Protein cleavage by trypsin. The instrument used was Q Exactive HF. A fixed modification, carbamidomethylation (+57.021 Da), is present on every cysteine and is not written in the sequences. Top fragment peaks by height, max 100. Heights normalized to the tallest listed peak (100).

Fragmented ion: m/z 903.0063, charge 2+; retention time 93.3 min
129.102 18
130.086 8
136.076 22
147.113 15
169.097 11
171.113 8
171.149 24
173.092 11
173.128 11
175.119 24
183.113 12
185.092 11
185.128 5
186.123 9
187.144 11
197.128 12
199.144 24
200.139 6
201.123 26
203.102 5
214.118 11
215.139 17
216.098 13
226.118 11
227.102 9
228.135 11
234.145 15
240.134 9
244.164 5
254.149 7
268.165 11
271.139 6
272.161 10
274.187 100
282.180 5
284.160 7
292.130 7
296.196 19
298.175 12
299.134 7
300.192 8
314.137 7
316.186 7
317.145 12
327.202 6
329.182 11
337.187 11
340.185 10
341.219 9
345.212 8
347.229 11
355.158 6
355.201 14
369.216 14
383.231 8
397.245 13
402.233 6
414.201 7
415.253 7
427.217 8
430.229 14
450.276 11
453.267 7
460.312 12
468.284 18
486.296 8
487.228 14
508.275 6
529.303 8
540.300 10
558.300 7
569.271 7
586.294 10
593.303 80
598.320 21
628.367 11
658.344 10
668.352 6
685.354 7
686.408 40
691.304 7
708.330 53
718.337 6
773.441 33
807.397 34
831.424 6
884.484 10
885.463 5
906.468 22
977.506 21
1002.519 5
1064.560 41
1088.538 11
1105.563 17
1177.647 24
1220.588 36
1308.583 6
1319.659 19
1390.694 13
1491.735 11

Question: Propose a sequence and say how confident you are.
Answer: VVTTNLIYQSPELLSK 99%

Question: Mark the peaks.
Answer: 129.10 = y1-H2O, 130.09 = y1-NH3, 136.08 = imm Y, 147.11 = y1, 171.15 = a2, 199.14 = b2, 234.15 = y2, 282.18 = b3-H2O, 299.13 = TTN-H2O internal, 300.19 = b3, 314.14 = SPE internal, 317.15 = TTN internal, 329.18 = TNL internal, 340.19 = PEL internal, 341.22 = NLI internal, 347.23 = y3, 383.23 = b4-H2O, 427.22 = SPEL internal, 430.23 = TTNL internal, 460.31 = y4, 540.30 = PELLS internal, 628.37 = b6, 686.41 = y6, 773.44 = y7, 1064.56 = y9, 1177.65 = y10

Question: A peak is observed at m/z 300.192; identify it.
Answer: m/z 300.192 is labelled b3, which refers to the first 3 residues (VVT), charge 1+.

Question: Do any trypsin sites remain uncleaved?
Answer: There are none.

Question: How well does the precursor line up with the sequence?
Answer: Error -0.1 ppm vs. calculated m/z 903.0064.